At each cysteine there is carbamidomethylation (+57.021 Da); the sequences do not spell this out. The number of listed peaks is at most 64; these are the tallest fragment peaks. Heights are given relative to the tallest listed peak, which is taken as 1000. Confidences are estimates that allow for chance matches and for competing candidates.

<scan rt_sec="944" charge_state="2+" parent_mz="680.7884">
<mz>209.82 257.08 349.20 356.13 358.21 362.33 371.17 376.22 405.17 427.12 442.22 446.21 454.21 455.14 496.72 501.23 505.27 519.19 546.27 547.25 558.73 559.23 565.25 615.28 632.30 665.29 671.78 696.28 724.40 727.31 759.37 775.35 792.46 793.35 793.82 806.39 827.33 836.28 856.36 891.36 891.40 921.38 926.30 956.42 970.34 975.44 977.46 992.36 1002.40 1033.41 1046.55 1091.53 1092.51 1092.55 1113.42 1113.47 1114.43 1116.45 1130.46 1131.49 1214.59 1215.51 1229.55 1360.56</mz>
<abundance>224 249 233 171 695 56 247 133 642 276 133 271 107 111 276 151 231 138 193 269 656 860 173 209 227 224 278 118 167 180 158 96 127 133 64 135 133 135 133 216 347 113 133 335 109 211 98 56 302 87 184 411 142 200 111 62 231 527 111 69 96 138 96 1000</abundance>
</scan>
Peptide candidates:
1. MLCYQCEQTK, confident, 99%
Formula: C55H89N15O19S3
Calculated mass: 1359.5621 Da
Precursor error: +0.1 ppm
Share of listed intensity explained: 39%
Cleavages seen: 8 of 9
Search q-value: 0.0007
Observed mass: 1359.562 Da
Residues whose order the peaks leave open: T9-K10
Peaks accounted for: {"y3-H2O": 358.21, "y3": 376.22, "b3": 405.17, "y4": 505.27, "internal CEQT": 519.19, "y8(2+)": 558.73, "y8(2+) 13C": 559.23, "internal LCYQ": 565.25, "y9(2+)": 615.28, "y5": 665.29, "precursor-H2O(2+)": 671.78, "b5": 696.28, "y6-H2O": 775.35, "y6": 793.35, "y7": 956.42, "b8": 1113.42, "y8": 1116.45, "y9": 1229.55}

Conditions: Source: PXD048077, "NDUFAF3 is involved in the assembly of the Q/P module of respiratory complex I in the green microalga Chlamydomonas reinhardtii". The biological source of the sample is Chlamydomonas reinhardtii. The sample: material: purified mitochondria; extract: immunoprecipitation eluate. The sample was digested using trypsin. Run on Q Exactive.